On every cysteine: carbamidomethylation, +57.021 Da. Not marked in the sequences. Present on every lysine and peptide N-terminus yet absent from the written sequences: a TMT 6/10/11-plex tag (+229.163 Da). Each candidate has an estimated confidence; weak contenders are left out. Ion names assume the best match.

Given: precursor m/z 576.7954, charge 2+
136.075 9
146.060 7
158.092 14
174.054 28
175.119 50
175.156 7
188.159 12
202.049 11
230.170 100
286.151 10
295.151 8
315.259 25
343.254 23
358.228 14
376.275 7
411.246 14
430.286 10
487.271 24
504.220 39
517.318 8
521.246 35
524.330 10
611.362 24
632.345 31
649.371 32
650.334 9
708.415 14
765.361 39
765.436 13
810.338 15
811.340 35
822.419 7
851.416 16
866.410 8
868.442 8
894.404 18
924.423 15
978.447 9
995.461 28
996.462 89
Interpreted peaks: [(175.119, "y1 +R"), (521.246, "y3 +W(diox)Q"), (810.338, "y6 +SSD"), (343.254, "b1 +I"), (430.286, "b2 +S"), (517.318, "b3 +S"), (632.345, "b4 +D"), (158.092, "y1-17"), (286.151, "y2-17"), (504.220, "y3-17"), (315.259, "a1"), (230.170, "tag ion")]
Interpretation: ISSDW(diox)QR (confidence 0.90)
Calculated mass: 1151.5774 Da
Precursor error: -1.0 ppm
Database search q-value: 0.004
Protein match: Leucine-rich PPR motif-containing protein, mitochondrial (Lrpprc, Q6PB66)
Residues: 966-972
Taxon: Mus musculus
Observed mass: 1151.576 Da

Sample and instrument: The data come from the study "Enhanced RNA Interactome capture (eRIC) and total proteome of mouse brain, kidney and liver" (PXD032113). The sample is from Mus musculus. Organ cryosections UV-crosslinked (254 nm) or not, lysed, poly(A) RNPs captured on LNA2.T beads and RNase-eluted; SP3 digestion, TMT10plex labelling, high-pH fractionation; nano-LC C18 on Orbitrap Fusion Lumos, positive DDA. The sample: strain: C57BL/6J; genotype: wild type. The peptides result from digestion with trypsin. Source instrument: Orbitrap Fusion Lumos.